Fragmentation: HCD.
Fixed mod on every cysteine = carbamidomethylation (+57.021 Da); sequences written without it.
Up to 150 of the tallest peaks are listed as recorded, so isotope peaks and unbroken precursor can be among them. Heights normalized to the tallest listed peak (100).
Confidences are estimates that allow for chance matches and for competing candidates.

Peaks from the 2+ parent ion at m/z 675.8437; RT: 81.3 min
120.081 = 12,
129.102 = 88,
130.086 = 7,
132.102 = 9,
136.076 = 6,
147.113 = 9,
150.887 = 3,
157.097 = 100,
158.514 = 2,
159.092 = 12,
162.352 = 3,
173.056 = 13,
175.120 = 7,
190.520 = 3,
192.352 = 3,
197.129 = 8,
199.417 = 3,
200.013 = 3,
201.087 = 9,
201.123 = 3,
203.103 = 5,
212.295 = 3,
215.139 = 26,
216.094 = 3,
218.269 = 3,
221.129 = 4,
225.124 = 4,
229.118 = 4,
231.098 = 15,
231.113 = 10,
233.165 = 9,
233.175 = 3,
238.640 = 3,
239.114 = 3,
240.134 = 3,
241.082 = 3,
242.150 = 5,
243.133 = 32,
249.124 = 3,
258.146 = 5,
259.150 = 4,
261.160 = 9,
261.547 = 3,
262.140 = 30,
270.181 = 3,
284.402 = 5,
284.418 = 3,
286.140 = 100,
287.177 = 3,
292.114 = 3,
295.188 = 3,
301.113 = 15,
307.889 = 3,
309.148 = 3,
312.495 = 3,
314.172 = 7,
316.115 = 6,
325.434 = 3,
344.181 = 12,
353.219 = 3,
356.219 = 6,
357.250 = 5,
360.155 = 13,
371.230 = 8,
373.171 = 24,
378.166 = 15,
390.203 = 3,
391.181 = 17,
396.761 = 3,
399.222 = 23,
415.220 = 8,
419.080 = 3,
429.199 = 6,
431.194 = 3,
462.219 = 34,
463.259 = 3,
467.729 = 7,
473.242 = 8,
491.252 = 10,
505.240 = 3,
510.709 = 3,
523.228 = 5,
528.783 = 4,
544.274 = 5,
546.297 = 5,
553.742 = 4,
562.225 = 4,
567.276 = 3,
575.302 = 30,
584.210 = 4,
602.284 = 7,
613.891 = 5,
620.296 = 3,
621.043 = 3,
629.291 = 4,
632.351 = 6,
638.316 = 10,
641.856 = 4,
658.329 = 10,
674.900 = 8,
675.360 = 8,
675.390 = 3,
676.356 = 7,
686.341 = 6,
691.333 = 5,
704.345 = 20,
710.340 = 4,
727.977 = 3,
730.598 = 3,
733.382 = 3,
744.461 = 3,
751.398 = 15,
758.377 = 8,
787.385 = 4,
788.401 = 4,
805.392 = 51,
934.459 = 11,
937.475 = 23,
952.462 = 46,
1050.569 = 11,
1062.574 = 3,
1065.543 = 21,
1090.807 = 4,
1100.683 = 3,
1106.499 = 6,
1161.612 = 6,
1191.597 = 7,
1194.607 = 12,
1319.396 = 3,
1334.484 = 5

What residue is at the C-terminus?
That is lysine (K).

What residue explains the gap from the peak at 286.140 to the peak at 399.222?
Here the gap is 113.082, a match for leucine or isoleucine (L/I) with its residue mass of 113.084.

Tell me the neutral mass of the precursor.
1349.673 Da, calculated as (m/z − 1.00728) × 2.

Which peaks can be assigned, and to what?
157.097,b1
286.140,b2
129.102,a1
805.392,y7
952.462,y8
462.219,y4
243.133,internal-EL
262.140,y2
575.302,y5
215.139,internal-EL-28
373.171,y3-18
399.222,b3
1065.543,y9
704.345,y6
391.181,y3
231.098,internal-TE
378.166,internal-FTE
360.155,internal-FTE-18
344.181,internal-TEL
120.081,imm. F
934.459,y8-18
491.252,internal-ELFT
231.113,internal-FT-18
233.165,internal-LF-28
261.160,internal-LF
147.113,y1
201.087,internal-AE
415.220,internal-TELA
371.230,a3
758.377,b6-18
314.172,internal-ELA
130.086,y1-17
467.729,y8-18^2+
316.115,internal-AED
686.341,y6-18
429.199,internal-LAED
546.297,b4
258.146,a2
203.103,internal-TE-28
221.129,internal-FT-28
787.385,y7-18
225.124,internal-EL-18
249.124,internal-FT
390.203,internal-ELF

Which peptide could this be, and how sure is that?
[Carbamyl]-LELFTELAEDK (prob. 0.99)

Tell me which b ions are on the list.
b1, b2, b3 and b4.

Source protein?
Heat shock protein HSP 90-alpha (HSP90AA1, P07900), residues 421 to 431.

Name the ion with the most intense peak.
The signal at m/z 157.097 is annotated b1: the first residue (L), charge 1+.

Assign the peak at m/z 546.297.
The ion b4 accounts for m/z 546.297: the first 4 residues (LELF), charge 1+.